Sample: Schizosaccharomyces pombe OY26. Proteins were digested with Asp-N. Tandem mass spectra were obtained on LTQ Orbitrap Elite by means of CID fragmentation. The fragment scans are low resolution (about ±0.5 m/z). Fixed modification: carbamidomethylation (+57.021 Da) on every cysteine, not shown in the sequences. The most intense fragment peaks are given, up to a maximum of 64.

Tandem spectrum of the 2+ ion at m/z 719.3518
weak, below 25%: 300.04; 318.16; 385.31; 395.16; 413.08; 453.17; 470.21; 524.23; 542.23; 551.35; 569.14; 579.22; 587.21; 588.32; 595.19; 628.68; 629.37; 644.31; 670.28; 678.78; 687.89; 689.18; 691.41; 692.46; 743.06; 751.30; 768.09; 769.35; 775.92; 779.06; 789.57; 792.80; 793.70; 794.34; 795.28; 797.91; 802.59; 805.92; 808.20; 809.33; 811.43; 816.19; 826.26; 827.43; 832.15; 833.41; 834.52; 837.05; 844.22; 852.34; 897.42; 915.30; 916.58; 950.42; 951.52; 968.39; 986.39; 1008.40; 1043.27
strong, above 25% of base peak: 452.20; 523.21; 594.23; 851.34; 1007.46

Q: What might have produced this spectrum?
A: DDSIGVGSIAAGGRY, near certain

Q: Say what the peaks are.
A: y3 = 395.16, y4 = 452.20, y5 = 523.21, y6 = 594.23, y8 = 794.34, y9 = 851.34, y10 = 950.42, y11 = 1007.46, b3 = 318.16, b6 = 587.21, b7 = 644.31, b10 = 915.30, b11 = 986.39, y9-H2O = 833.41, b3-H2O = 300.04, b4-H2O = 413.08, b5-H2O = 470.21, b6-H2O = 569.14, b9-H2O = 826.26, b10-H2O = 897.42, b11-H2O = 968.39, y4 iso1 = 453.17, y5 iso1 = 524.23, b6 iso1 = 588.32, y6 iso1 = 595.19, y8 iso1 = 795.28, b9-H2O iso1 = 827.43, y9-H2O iso1 = 834.52, y9 iso1 = 852.34, y10 iso1 = 951.52, y11 iso1 = 1008.40

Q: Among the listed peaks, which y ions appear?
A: y3, y4, y5, y6, y8, y9, y10 and y11.

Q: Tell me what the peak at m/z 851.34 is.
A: The peak at m/z 851.34 is the ion y9, which here means the last 9 residues (GSIAAGGRY), charge 1+.

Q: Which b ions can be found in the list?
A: b3, b6, b7, b10 and b11.